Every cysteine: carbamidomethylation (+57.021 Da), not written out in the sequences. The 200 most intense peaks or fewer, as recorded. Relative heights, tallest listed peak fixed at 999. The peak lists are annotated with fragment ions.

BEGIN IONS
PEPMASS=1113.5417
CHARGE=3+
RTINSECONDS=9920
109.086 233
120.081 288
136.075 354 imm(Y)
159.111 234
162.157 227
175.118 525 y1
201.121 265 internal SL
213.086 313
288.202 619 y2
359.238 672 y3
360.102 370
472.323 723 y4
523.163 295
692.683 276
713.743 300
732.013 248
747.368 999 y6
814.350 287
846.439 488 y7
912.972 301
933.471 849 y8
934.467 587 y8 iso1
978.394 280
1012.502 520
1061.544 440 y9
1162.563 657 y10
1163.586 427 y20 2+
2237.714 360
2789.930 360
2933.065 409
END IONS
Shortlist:
  VASLNHDLYYDENISVETLTQSVCDLALR 90%
Modified residues: only the fixed ones
Calculated monoisotopic mass: 3337.6136 Da
Bond coverage: 10 of 28
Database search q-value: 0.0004
Measured neutral mass: 3337.603 Da
Order not shown by the fragments: V1-Y9, Y10-L19, C24-D25

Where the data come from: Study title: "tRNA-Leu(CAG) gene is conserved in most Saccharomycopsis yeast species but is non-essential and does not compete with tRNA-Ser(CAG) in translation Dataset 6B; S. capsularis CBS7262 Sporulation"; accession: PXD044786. The analysed material came from Saccharomycopsis capsularis. Proteolytic enzyme: trypsin. MS2 spectra: HCD, acquired on Q Exactive.